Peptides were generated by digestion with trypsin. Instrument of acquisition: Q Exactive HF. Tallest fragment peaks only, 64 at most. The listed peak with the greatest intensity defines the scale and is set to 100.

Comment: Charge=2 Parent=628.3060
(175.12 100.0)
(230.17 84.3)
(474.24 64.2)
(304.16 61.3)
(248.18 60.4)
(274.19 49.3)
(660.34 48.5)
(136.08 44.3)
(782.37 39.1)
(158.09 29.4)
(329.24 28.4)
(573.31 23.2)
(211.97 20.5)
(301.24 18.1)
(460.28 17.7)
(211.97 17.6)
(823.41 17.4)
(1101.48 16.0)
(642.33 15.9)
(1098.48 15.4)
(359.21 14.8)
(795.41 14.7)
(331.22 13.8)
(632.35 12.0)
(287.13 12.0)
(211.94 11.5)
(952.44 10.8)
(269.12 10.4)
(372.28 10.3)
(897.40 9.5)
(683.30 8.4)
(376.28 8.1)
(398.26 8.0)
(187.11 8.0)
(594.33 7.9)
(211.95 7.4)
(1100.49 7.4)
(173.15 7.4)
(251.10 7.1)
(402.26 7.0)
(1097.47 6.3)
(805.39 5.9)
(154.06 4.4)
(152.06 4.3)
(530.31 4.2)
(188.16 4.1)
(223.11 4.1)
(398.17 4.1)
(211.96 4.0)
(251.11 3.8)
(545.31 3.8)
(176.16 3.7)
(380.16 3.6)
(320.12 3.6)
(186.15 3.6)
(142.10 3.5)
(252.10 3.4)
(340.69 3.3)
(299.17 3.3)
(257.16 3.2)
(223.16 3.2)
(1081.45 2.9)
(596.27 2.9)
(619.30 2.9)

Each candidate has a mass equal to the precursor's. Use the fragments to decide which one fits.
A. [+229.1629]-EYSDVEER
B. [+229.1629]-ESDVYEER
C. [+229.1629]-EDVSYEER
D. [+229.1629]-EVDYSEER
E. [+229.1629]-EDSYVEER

C, i.e. [+229.1629]-EDVSYEER.

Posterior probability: 0.99
Marked peaks: y_1 175.12 | intact tag 230.17 | b_2 474.24 | y_2 304.16 | b_4 660.34 | Imm-Y 136.08 | y_6 782.37 | y_1-17 158.09 | b_3 573.31 | b_5 823.41 | b_4-18 642.33 | b_1 359.21 | a_5 795.41 | a_1 331.22 | a_4 632.35 | y_2-17 287.13 | b_6 952.44 | y_7 897.40 | y_5 683.30 | internal VS 187.11 | internal SY 251.10 | b_5-18 805.39 | internal SY-28 223.11 | a_3 545.31 | y_4 596.27 | prec-18(2+) 619.30